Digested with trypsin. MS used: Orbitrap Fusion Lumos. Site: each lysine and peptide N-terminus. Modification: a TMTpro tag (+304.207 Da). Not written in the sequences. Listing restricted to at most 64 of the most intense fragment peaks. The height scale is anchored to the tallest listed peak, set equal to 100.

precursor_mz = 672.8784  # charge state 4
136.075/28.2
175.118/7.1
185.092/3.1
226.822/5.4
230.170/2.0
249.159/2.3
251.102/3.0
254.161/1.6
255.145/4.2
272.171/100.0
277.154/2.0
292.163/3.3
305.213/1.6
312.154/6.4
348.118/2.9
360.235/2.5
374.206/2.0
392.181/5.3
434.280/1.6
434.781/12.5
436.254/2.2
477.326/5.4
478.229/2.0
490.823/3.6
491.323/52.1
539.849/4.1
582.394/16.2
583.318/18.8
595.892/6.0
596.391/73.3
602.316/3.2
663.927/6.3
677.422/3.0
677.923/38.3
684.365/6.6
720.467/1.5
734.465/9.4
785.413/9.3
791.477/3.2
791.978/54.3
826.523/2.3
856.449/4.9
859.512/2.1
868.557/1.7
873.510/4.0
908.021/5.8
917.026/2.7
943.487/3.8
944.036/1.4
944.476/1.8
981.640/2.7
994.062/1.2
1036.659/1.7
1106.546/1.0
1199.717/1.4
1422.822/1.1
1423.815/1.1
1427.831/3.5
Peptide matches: {"MKLPIYLDYSATTPVDPR": "near certain, 99%"}
Modifications: only the fixed ones
Intensity explained: 86%
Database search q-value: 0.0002
Explained peaks: 136.075 imm Y, 175.118 y(1), 249.159 internal-IY-CO, 251.102 internal-YS, 254.161 y(2)-H2O, 255.145 y(2)-NH3, 272.171 y(2), 277.154 internal-IY, 292.163 y(5)^2, 305.213 whole tag, 312.154 internal-PVD, 374.206 internal-PIY, 392.181 internal-YLD, 434.781 b(2)^2, 436.254 b(1), 491.323 b(3)^2, 539.849 b(4)^2, 583.318 y(5), 596.391 b(5)^2, 602.316 internal-PIYLD, 677.923 b(6)^2, 684.365 y(6), 734.465 b(7)^2, 785.413 y(7), 791.978 b(8)^2, 856.449 y(8), 868.557 b(2), 873.510 b(9)^2, 908.021 b(10)-H2O^2, 917.026 b(10)^2, 943.487 y(9), 944.036 b(11)-NH3^2, 981.640 b(3), 994.062 b(12)-H2O^2, 1106.546 y(10)